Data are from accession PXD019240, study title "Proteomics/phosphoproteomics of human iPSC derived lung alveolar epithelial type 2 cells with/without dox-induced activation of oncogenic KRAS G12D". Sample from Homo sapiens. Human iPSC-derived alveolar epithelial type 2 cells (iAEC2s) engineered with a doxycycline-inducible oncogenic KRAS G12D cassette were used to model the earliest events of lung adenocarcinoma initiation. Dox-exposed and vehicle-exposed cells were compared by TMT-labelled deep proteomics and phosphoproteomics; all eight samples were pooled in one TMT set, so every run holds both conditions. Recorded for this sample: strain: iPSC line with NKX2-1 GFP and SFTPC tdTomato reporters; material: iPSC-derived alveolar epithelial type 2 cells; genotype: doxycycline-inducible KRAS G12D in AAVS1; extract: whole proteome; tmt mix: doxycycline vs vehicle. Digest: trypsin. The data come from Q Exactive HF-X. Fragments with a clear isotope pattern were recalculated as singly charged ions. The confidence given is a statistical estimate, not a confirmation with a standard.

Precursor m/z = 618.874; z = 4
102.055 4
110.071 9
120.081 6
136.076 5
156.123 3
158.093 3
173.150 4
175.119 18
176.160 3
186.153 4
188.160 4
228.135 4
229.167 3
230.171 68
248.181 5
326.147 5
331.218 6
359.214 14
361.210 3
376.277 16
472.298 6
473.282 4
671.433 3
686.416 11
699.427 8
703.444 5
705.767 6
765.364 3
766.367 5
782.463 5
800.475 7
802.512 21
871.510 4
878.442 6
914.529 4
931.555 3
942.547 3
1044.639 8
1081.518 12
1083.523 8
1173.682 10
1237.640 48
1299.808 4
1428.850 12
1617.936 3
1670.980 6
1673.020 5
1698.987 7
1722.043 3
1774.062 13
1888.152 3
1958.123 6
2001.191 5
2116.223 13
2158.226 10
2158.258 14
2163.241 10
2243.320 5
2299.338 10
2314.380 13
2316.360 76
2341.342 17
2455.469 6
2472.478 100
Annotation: {"376.277": "y1+ +K(+229.16)", "703.444": "y5+", "802.512": "y6+ +V", "931.555": "y7+ +E", "1044.639": "y8+ +I", "1173.682": "y9+ +E", "1673.020": "y12+ +AAK(+229.16)", "1774.062": "y13+ +T", "2001.191": "y15+ +NI", "359.214": "b1+ +(+229.16)-E", "472.298": "b2+ +L", "699.427": "b4+ +NI", "800.475": "b5+ +T", "871.510": "b6+ +A", "942.547": "b7+ +A", "1299.808": "b8+ +K(+229.16)", "1428.850": "b9+ +E", "1670.980": "b11+ +IE", "686.416": "y5-NH3+", "914.529": "y7-NH3+", "782.463": "b5-H2O+", "331.218": "a1+", "671.433": "a4+", "2472.478": "parent+", "102.055": "E immonium", "230.171": "tag ion"}
Assignment: (+229.16)-ELNITAAK(+229.16)EIEVGGGRK(+229.16)
ID confidence: near certain, 99%
Modified residues: a TMT 6/10/11-plex tag on the N-terminus, a TMT 6/10/11-plex tag on K8 and a TMT 6/10/11-plex tag on K17; Elemental formula: C100[13C]12H193N26[15N]3O32; Share of listed intensity explained: 49%; Bond coverage: 12 of 16; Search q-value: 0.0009; Source protein: Small ribosomal subunit protein eS7 (RPS7, P62081); Protein positions: 42-58; Neutral mass: 2471.467 Da; Order not fixed by the main ion series: N3-I4, G13-R16